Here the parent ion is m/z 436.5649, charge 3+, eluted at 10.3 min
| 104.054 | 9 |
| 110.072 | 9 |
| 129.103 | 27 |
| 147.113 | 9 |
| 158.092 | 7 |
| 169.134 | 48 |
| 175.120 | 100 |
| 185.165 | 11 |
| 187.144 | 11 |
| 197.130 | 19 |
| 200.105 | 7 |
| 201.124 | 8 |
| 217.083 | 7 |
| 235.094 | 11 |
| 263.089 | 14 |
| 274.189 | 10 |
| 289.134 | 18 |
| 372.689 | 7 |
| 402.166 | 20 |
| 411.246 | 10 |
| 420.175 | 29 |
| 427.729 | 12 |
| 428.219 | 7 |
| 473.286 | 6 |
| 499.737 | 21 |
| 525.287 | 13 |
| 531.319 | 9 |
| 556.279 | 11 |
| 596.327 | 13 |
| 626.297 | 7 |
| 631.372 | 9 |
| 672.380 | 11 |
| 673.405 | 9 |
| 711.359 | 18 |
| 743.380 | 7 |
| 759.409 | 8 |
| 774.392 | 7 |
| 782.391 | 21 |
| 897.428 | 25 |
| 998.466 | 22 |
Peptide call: PVLTDADANHVR
Probability: 99%
Other possibilities: n/a
Molecular formula: C55H90N18O19
Theoretical neutral mass: 1306.6630 Da
Matched intensity: 57%
Backbone bonds with an ion: 9 of 11
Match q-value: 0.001
From protein: Formate dehydrogenase (DEACI_0613, A0A8S0WMR2)
Organism: Acididesulfobacillus acetoxydans
Stretches of unproven order: P1-V2, T4-D5
Annotated peaks:
| m/z | ion |
|---|---|
| 110.07 | H immonium |
| 158.09 | y1-NH3 |
| 169.13 | a2 |
| 175.12 | y1 |
| 197.13 | b2 |
| 217.08 | TD internal |
| 274.19 | y2 |
| 411.25 | y3 |
| 499.74 | y9++ |
| 525.29 | y4 |
| 556.28 | y10++ |
| 596.33 | y5 |
| 711.36 | y6 |
| 782.39 | y7 |
| 897.43 | b9 |
| 998.47 | y9 |

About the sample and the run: Species of origin: Acididesulfobacillus acetoxydans. For digestion, trypsin was used. Mass spectrometer: Orbitrap Exploris 480. Fragmentation method: HCD.